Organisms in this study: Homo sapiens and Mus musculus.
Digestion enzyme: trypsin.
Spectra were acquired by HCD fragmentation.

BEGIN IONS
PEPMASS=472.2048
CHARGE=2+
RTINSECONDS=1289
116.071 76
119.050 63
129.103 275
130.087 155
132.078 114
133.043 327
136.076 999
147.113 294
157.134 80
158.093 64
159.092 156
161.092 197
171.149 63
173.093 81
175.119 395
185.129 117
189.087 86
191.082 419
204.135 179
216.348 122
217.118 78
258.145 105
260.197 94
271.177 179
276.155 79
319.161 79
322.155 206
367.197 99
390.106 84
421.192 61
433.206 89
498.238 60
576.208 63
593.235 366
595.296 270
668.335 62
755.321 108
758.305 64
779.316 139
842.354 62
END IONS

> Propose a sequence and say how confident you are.
TSC[Carbamidomethyl]PMGYK
Confidence: confident

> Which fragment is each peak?
y1 +K at 147.113, y3 +GY at 367.197, y4 +M at 498.238, y5 +P at 595.296, y6 +C[Carbamidomethyl] at 755.321, y7 +S at 842.354, b2 +TS at 189.087, y1-H2O at 129.103, y1-NH3 at 130.087, a2 at 161.092, imm. C(cam) at 133.043, imm. Y at 136.076
Another precursor seems to contribute: YWC[Carbamidomethyl]NDGK/2 at m/z 471.69, with y2 at 204.135, y3 at 319.161, y4 at 433.206, y5 at 593.235, y6 at 779.316